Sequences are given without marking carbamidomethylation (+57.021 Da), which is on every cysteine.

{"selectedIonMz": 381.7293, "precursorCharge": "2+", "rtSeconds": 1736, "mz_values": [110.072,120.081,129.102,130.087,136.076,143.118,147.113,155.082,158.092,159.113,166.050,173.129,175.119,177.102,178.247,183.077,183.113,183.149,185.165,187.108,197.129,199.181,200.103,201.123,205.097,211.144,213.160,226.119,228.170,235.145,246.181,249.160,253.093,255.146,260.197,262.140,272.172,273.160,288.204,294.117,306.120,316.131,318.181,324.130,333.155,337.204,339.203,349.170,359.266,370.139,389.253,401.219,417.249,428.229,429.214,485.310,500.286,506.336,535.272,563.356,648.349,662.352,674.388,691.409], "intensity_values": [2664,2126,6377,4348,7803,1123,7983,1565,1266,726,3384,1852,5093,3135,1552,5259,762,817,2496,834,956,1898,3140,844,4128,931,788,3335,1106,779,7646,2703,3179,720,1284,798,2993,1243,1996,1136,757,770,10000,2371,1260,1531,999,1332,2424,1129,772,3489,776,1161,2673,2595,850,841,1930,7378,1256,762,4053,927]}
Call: AQGFLVK
Conf.: 99%
Mods: none
Chemical formula: C36H59N9O9
Calculated mass: 761.4436 Da
Explained intensity: 42%
Cleavages seen: 6 of 6
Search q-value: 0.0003
Measured neutral mass: 761.444 Da
Fragment annotation: 318.181 -> int(GFL) | 147.113 -> y1+ | 246.181 -> y2+ | 563.356 -> y5+ | 129.102 -> y1-H2O+ | 183.077 -> b2-NH3+ | 130.087 -> y1-NH3+ | 674.388 -> y6-NH3+ | 200.103 -> b2+ | 359.266 -> y3+ | 120.081 -> F immonium | 333.155 -> int(QGF) | 228.170 -> y2-H2O+ | 691.409 -> y6+ | 506.336 -> y4+ | 417.249 -> int(GFLV)

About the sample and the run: This one is from Moorella thermoacetica ATCC 39073. Sample conditions: strain: ATCC 39073. The protease used was trypsin. The measurements used Orbitrap Fusion Lumos as the mass spectrometer and HCD for fragmentation.